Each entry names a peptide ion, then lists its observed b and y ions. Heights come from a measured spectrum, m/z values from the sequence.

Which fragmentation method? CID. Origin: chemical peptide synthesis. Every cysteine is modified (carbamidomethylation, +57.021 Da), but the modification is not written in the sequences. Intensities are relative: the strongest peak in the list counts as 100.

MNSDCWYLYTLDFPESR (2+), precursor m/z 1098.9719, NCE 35
"448.150","2" "b4";
"488.246","54" "y4";
"608.180","2" "b5";
"635.315","69" "y5";
"750.342","57" "y6";
"794.260","7" "b6";
"795.385","3" "y12^2";
"863.426","35" "y7";
"957.323","11" "b7";
"964.473","100" "y8";
"976.430","1" "y15^2";
"1033.452","1" "y16^2";
"1070.407","21" "b8";
"1127.537","82" "y9";
"1233.470","24" "b9";
"1240.621","50" "y10";
"1334.518","9" "b10";
"1403.684","36" "y11";
"1447.602","10" "b11";
"1562.629","22" "b12";
"1589.763","12" "y12";
"1709.697","19" "b13";
"1749.794","5" "y13";
"1864.821","2" "y14";
"1935.793","1" "b15";
"1951.853","1" "y15"

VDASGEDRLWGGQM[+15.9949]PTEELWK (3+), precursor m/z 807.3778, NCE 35
"286.140","3" "b3";
"288.163","2" "y4^2";
"333.192","5" "y2";
"373.172","6" "b4";
"403.208","2" "y6^2";
"415.686","3" "b8^2";
"430.193","4" "b5";
"446.276","3" "y3";
"451.735","15" "y7^2";
"472.228","2" "b9^2";
"525.252","20" "y8^2";
"559.236","7" "b6";
"565.267","12" "b10^2";
"575.319","9" "y4";
"589.282","10" "y9^2";
"593.778","7" "b11^2";
"617.792","10" "y10^2";
"622.289","6" "b12^2";
"646.303","43" "y11^2";
"674.263","4" "b7";
"686.318","25" "b13^2";
"704.361","13" "y5";
"739.343","35" "y12^2";
"759.836","97" "b14^2";
"795.885","38" "y13^2";
"830.364","10" "b8";
"858.886","2" "b16^2";
"873.935","8" "y14^2";
"902.462","100" "y7";
"923.407","8" "b17^2";
"931.449","28" "y15^2";
"943.448","29" "b9";
"987.929","8" "b18^2";
"995.970","11" "y16^2";
"1024.481","72" "y17^2";
"1044.471","14" "b19^2";
"1049.497","29" "y8";
"1067.997","72" "y18^2";
"1103.515","90" "y19^2";
"1129.527","53" "b10";
"1137.510","24" "b20^2";
"1161.029","31" "y20^2";
"1186.549","13" "b11";
"1234.577","5" "y10";
"1243.570","4" "b12";
"1291.599","18" "y11";
"1371.629","6" "b13";
"1518.664","6" "b14"

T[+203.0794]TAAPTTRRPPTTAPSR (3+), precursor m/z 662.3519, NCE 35
"359.204","1" "y3";
"413.725","8" "y8^2";
"430.241","2" "y4";
"491.775","3" "y9^2";
"531.289","2" "y5";
"569.826","1" "y10^2";
"580.307","37" "b9^2";
"620.349","3" "y11^2";
"632.336","2" "y6";
"645.309","6" "b5";
"719.400","6" "y13^2";
"746.357","5" "b6";
"754.918","1" "y14^2";
"778.407","1" "b13^2";
"790.437","5" "y15^2";
"813.926","100" "b14^2";
"826.442","33" "y8";
"847.404","9" "b7";
"862.452","10" "b15^2";
"905.968","26" "b16^2";
"982.543","2" "y9";
"1159.607","3" "b9"

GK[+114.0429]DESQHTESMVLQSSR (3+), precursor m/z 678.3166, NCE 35
"262.151","2" "y2";
"272.622","1" "b4^2";
"295.666","2" "y5^2";
"300.167","9" "b2";
"345.201","1" "y6^2";
"349.183","12" "y3";
"415.194","5" "b3";
"448.696","4" "b7^2";
"454.237","1" "y8^2";
"477.242","32" "y4";
"499.220","7" "b8^2";
"544.236","4" "b4";
"563.742","19" "b9^2";
"569.282","2" "y10^2";
"590.326","57" "y5";
"607.258","14" "b10^2";
"631.268","3" "b5";
"637.812","8" "y11^2";
"672.778","2" "b11^2";
"689.394","28" "y6";
"701.841","1" "y12^2";
"722.312","69" "b12^2";
"745.357","14" "y13^2";
"759.327","3" "b6";
"778.854","19" "b13^2";
"809.878","11" "y14^2";
"820.435","10" "y7";
"842.883","13" "b14^2";
"867.392","100" "y15^2";
"886.399","6" "b15^2";
"896.386","6" "b7";
"907.467","25" "y8";
"929.915","2" "b16^2";
"1036.509","8" "y9";
"1126.476","2" "b9";
"1137.557","5" "y10"

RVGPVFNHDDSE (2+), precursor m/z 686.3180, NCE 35
"235.092","2" "y2";
"256.177","2" "b2";
"313.198","2" "b3";
"410.251","2" "b4";
"432.162","2" "y7^2";
"454.248","8" "b8^2";
"465.146","2" "y4";
"481.696","6" "y8^2";
"509.319","16" "b5";
"511.762","45" "b9^2";
"569.275","100" "b10^2";
"602.205","12" "y5";
"608.267","2" "y11^2";
"612.791","47" "b11^2";
"656.388","22" "b6";
"716.248","13" "y6";
"770.431","25" "b7";
"863.317","10" "y7";
"907.490","17" "b8";
"1022.517","4" "b9";
"1059.438","2" "y9";
"1116.459","3" "y10";
"1137.544","1" "b10"

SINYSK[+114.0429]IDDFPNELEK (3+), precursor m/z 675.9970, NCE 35
"201.123","4" "b2";
"276.155","1" "y2";
"315.166","5" "b3";
"365.193","18" "y6^2";
"389.239","1" "y3";
"438.727","6" "y7^2";
"460.745","2" "b7^2";
"478.230","7" "b4";
"496.240","1" "y8^2";
"518.282","6" "y4";
"553.754","3" "y9^2";
"565.262","3" "b5";
"575.772","6" "b9^2";
"610.296","9" "y10^2";
"632.325","6" "y5";
"649.307","25" "b10^2";
"729.378","50" "y6";
"731.365","10" "y11^2";
"774.881","34" "y12^2";
"807.400","5" "b6";
"819.376","1" "b13^2";
"856.412","26" "y13^2";
"875.918","1" "b14^2";
"876.446","7" "y7";
"913.434","100" "y14^2";
"920.484","3" "b7";
"940.439","3" "b15^2";
"991.473","7" "y8";
"1106.500","5" "y9";
"1150.537","3" "b9";
"1297.606","3" "b10"

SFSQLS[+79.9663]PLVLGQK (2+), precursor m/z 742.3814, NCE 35
"235.108","6" "b2";
"275.171","3" "y2";
"322.140","3" "b3";
"329.218","4" "y6^2";
"332.193","32" "y3";
"377.745","1" "y7^2";
"445.277","100" "y4";
"450.198","6" "b4";
"461.244","2" "y8^2";
"517.786","6" "y9^2";
"544.345","14" "y5";
"563.282","31" "b5";
"581.815","8" "y10^2";
"625.331","41" "y11^2";
"657.429","15" "y6";
"698.865","20" "y12^2";
"730.281","6" "b6";
"754.482","51" "y7";
"827.333","2" "b7";
"921.481","77" "y8";
"940.418","1" "b8";
"1034.565","35" "y9";
"1039.486","16" "b9";
"1152.570","11" "b10";
"1209.592","1" "b11";
"1249.655","6" "y11";
"1337.650","9" "b12"

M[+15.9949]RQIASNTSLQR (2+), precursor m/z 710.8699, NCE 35
"303.178","12" "y2";
"304.144","16" "b2";
"352.181","4" "b6^2";
"416.262","16" "y3";
"432.202","8" "b3";
"495.272","4" "y9^2";
"503.294","28" "y4";
"545.286","16" "b4";
"604.341","20" "y5";
"616.324","24" "b5";
"623.814","12" "b11^2";
"637.352","52" "y11^2";
"703.356","24" "b6";
"718.384","20" "y6";
"805.416","64" "y7";
"817.398","12" "b7";
"876.453","88" "y8";
"918.446","12" "b8";
"989.537","48" "y9";
"1005.478","16" "b9";
"1117.596","96" "y10";
"1118.562","100" "b10";
"1246.621","36" "b11"

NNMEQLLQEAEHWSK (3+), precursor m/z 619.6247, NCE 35
"229.093","7" "b2";
"343.666","1" "y5^2";
"360.134","6" "b3";
"420.224","1" "y3";
"443.706","2" "y7^2";
"489.176","1" "b4";
"507.736","3" "y8^2";
"557.283","1" "y4";
"564.278","12" "y9^2";
"684.849","28" "y11^2";
"686.326","5" "y5";
"749.370","64" "y12^2";
"757.363","1" "y6";
"814.891","100" "y13^2";
"871.912","8" "y14^2";
"886.405","1" "y7";
"1014.464","1" "y8"

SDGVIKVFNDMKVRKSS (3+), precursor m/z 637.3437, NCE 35
"203.066","5" "b2";
"260.088","9" "b3";
"352.724","7" "y6^2";
"359.156","9" "b4";
"418.245","70" "y7^2";
"472.240","4" "b5";
"475.758","3" "y8^2";
"477.278","7" "y4";
"480.761","3" "b9^2";
"532.779","9" "y9^2";
"538.275","1" "b10^2";
"576.346","35" "y5";
"600.335","1" "b6";
"603.795","4" "b11^2";
"606.314","20" "y10^2";
"655.848","31" "y11^2";
"667.842","1" "b12^2";
"699.404","5" "b7";
"704.441","18" "y6";
"717.376","5" "b13^2";
"719.895","61" "y12^2";
"776.437","100" "y13^2";
"795.427","4" "b14^2";
"825.972","4" "y14^2";
"835.482","7" "y7";
"846.472","11" "b8";
"854.482","28" "y15^2";
"859.475","5" "b15^2";
"902.991","3" "b16^2";
"911.996","8" "y16^2";
"950.509","3" "y8";
"960.515","3" "b9";
"1064.552","1" "y9";
"1075.542","20" "b10";
"1206.582","3" "b11";
"1211.620","3" "y10"